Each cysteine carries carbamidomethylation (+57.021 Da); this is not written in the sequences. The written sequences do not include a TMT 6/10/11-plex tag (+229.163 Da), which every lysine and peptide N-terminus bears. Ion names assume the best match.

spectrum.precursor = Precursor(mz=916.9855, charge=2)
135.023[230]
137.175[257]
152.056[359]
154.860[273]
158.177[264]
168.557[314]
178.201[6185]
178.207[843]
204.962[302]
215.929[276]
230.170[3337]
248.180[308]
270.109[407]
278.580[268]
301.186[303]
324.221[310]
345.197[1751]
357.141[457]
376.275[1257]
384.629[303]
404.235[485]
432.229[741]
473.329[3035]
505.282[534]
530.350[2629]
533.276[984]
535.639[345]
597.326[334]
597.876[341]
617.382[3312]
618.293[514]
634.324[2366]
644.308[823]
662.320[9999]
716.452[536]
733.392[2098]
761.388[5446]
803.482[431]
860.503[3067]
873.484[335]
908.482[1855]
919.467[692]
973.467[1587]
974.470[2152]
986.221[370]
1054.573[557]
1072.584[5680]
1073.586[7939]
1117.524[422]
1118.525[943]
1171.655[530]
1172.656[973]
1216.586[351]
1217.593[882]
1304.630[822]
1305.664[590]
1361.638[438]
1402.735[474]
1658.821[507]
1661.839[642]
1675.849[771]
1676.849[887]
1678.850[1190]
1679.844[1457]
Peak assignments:
230.170,cleaved tag
270.109,int(PDG)
345.197,b(1)
357.141,int(PDGS)
376.275,y(1)
404.235,a(2)
432.229,b(2)
473.329,y(2)
505.282,a(3)
530.350,y(3)
533.276,b(3)
617.382,y(4)
634.324,a(4)
644.308,b(4)-H2O
662.320,b(4)
716.452,y(5)
733.392,a(5)
761.388,b(5)
803.482,y(6)
860.503,y(7)
973.467,b(7)
1054.573,y(9)-H2O
1072.584,y(9)
1117.524,b(9)
1171.655,y(10)
1216.586,b(10)
Hits:
* DSTEVPDGSVSGPK	very strong
Modified residues: only the fixed ones
Formula: C72[13C]8H131N17[15N]2O29
Theoretical neutral mass: 1831.9569 Da
Intensity explained: 59%
Bonds covered: 12 of 13
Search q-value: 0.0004
From protein: Transport and Golgi organization protein 1 homolog (Mia3, Q8BI84)
Measured neutral mass: 1831.956 Da

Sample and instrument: Source organism: Mus musculus. Protein cleavage by trypsin. Spectra were acquired by HCD fragmentation; the instrument was Orbitrap Fusion Lumos.